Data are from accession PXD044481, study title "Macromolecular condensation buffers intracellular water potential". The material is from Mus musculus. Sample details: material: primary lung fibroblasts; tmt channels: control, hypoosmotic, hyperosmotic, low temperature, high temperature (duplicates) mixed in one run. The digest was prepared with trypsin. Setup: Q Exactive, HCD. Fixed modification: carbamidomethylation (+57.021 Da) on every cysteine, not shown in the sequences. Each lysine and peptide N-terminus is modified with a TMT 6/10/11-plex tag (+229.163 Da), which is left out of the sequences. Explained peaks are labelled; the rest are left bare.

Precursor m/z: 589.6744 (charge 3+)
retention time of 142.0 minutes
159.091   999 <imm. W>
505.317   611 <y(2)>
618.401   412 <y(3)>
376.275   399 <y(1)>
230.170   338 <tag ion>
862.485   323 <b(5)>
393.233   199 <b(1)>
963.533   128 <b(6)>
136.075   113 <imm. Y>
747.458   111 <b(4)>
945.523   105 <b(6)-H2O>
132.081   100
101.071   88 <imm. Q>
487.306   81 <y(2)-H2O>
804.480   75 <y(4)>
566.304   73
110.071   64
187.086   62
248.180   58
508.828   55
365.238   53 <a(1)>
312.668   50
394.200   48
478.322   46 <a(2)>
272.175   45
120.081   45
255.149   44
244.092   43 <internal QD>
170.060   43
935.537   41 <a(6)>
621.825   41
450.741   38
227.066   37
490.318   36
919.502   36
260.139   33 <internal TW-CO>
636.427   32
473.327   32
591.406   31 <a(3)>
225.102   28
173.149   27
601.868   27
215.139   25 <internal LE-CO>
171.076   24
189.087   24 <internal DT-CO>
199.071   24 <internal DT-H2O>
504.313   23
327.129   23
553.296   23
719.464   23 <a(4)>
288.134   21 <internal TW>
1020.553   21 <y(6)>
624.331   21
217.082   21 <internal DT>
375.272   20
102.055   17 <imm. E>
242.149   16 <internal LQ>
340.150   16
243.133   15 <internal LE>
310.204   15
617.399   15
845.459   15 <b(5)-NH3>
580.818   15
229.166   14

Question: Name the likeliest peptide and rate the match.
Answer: YLLQDTWLEK
Certainty: firm
Other possibilities: nothing close

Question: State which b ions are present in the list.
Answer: b1, b4, b5 and b6.

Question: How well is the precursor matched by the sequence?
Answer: Expected m/z 589.6746; deviation -0.4 ppm.